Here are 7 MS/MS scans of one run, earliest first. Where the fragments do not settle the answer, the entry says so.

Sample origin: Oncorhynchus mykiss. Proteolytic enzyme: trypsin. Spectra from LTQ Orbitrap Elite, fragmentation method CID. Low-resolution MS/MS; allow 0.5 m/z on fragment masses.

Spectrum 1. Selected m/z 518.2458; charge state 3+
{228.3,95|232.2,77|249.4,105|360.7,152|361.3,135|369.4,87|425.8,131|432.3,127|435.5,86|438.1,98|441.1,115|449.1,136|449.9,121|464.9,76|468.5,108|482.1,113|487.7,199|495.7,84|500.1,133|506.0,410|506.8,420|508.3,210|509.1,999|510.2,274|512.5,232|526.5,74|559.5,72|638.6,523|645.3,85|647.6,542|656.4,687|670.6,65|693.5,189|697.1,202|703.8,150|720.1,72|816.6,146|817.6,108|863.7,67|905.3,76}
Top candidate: C(cam)VEHPNC(cam)PAELVK [near certain]
Chemical formula: C65H105N19O21S2; Error: -1.2 ppm; Measured neutral mass: 1551.716 Da
Peak labels: [(232.2, "a2"), (369.4, "b6^2"), (449.1, "b7^2"), (464.9, "y12^3"), (508.3, "b4-H2O"), (512.5, "precursor-H2O^3"), (559.5, "y5"), (645.3, "b11-H2O^2"), (647.6, "y11^2"), (656.4, "y6"), (697.1, "y12^2"), (703.8, "b12^2"), (816.6, "y7")]

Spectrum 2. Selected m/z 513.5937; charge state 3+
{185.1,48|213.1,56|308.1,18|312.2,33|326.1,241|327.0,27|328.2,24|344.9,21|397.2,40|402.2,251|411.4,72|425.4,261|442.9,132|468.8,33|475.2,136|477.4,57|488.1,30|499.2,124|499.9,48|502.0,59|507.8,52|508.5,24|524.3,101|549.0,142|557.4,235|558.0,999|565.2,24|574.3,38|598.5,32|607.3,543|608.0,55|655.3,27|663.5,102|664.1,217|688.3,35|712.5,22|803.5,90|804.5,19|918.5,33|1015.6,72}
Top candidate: DPIVVPDN(deam)NYVHR [very likely]; or DPIVVPDNN(deam)YVHR [long shot]
Chemical formula: C68H103N19O22; Error: +4.4 ppm; Measured neutral mass: 1537.759 Da
Peak labels, assuming the first: [(185.1, "a2"), (213.1, "b2"), (312.2, "y2"), (326.1, "b3"), (344.9, "y5^2"), (402.2, "y6^2"), (411.4, "y3"), (425.4, "b4"), (499.2, "y8-H2O^2"), (507.8, "precursor-H2O^3"), (508.5, "y8^2"), (524.3, "b5"), (549.0, "y9-H2O^2"), (557.4, "y4-NH3"), (558.0, "y9^2"), (574.3, "y4"), (598.5, "y10-H2O^2"), (607.3, "y10^2"), (664.1, "y11^2"), (688.3, "y5"), (712.5, "y12^2"), (803.5, "y6"), (804.5, "y6 isotope"), (918.5, "y7"), (1015.6, "y8")]

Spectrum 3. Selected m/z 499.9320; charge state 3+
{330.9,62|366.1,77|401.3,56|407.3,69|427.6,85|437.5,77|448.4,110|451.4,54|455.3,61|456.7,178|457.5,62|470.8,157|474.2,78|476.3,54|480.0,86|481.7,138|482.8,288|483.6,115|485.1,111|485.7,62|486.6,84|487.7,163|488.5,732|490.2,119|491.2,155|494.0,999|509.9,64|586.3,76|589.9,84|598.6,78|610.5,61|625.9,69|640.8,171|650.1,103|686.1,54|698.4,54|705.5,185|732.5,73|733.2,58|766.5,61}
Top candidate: unknown
Measured neutral mass: 1496.774 Da

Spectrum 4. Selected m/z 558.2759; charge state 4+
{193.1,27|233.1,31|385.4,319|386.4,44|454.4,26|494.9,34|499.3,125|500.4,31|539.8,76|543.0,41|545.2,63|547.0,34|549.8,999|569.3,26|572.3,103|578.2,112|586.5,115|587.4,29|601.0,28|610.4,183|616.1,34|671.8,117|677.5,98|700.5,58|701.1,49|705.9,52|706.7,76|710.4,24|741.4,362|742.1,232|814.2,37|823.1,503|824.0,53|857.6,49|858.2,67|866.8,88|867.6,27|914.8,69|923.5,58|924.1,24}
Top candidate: LSC(cam)HFSQ(deam)AIHLDAYSNPLR [likely]
Measured neutral mass: 2229.074 Da
Peak labels: [(385.4, "y3"), (386.4, "y3 isotope"), (499.3, "y4"), (500.4, "y4 isotope"), (578.2, "b15^3"), (586.5, "y5"), (587.4, "y5 isotope"), (677.5, "y17^3"), (705.9, "b12^2"), (741.4, "b13^2"), (823.1, "b14^2"), (866.8, "b15^2 or y15^2"), (923.5, "b16^2")]

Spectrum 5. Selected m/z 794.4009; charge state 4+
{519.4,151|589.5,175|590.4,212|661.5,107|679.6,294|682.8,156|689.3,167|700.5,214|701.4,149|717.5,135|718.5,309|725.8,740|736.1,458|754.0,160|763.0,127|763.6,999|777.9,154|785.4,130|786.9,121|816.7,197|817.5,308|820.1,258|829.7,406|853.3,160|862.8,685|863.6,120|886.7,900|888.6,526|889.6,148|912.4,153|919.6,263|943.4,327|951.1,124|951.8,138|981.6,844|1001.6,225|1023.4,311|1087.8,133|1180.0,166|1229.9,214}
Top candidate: YC(cam)VEHPNC(cam)PAELVKPIHELAVQAVAN(deam)SK [likely]; or YC(cam)VEHPNC(cam)PAELVKPIHELAVQ(deam)AVANSK [long shot]
Measured neutral mass: 3173.574 Da
Peak labels, assuming the first: [(519.4, "y5"), (590.4, "y6"), (679.6, "b11^2"), (689.3, "b5"), (718.5, "y7"), (725.8, "b18^3"), (736.1, "b12^2"), (785.4, "b13^2"), (786.9, "b20^3"), (817.5, "y8"), (829.7, "y23^3"), (853.3, "y16^2"), (862.8, "b22^3"), (888.6, "y9"), (889.6, "y9 isotope"), (1001.6, "y10"), (1023.4, "b17^2"), (1087.8, "b18^2"), (1180.0, "b20^2")]

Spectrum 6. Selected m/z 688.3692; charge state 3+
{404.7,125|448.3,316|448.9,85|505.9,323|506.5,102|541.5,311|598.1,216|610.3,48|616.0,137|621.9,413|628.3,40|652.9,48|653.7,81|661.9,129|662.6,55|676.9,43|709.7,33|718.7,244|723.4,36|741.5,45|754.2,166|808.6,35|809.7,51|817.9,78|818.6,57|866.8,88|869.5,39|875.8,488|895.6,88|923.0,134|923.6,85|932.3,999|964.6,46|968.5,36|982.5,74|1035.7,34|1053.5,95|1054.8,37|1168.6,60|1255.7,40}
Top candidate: SIIDQALQLAN(deam)SPSAHALGR [near certain]
Chemical formula: C88H147N27O30; Error: +2.4 ppm; Measured neutral mass: 2062.086 Da
Peak labels: [(404.7, "y8^2"), (448.3, "y9^2"), (505.9, "y10^2"), (541.5, "y11^2"), (598.1, "y12^2"), (610.3, "b6-H2O"), (621.9, "y18^3"), (652.9, "y13-H2O^2"), (661.9, "y13^2"), (676.9, "b13^2"), (718.7, "y14^2"), (723.4, "b7-H2O"), (741.5, "b7"), (754.2, "y15^2"), (817.9, "y16^2"), (866.8, "y17-H2O^2 or y17-NH3^2"), (869.5, "b8"), (875.8, "y17^2"), (895.6, "y9"), (923.0, "y18-H2O^2"), (932.3, "y18^2"), (964.6, "b9-H2O"), (982.5, "b9"), (1035.7, "b10-H2O"), (1053.5, "b10"), (1168.6, "b11"), (1255.7, "b12")]

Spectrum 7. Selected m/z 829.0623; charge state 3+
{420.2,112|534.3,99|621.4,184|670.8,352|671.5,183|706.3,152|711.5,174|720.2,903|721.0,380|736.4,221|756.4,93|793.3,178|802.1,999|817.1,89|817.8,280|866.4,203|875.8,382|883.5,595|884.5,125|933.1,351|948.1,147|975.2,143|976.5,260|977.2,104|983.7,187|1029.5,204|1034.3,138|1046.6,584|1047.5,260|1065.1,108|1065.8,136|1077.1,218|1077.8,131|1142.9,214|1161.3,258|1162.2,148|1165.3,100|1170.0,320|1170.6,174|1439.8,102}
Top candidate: GVSLYAPSHGLQ(deam)EVYFDSNSWK [very likely]
Chemical formula: C114H161N27O36; Error: +2.1 ppm; Measured neutral mass: 2484.165 Da
Peak labels: [(420.2, "y3"), (534.3, "y4"), (621.4, "y5"), (670.8, "b13^2"), (711.5, "b14-H2O^2"), (720.2, "b14^2"), (736.4, "y6"), (802.1, "b15^2"), (866.4, "y7-NH3 or b16-H2O^2"), (875.8, "b16^2"), (883.5, "y7"), (884.5, "y7 isotope"), (933.1, "b17^2"), (948.1, "y16^2"), (976.5, "b18^2"), (983.7, "y17^2"), (1029.5, "y8-NH3"), (1046.6, "y8"), (1047.5, "y8 isotope"), (1065.1, "y18^2"), (1077.1, "b20^2"), (1161.3, "b21-H2O^2"), (1165.3, "y20^2"), (1170.0, "b21^2"), (1439.8, "b14")]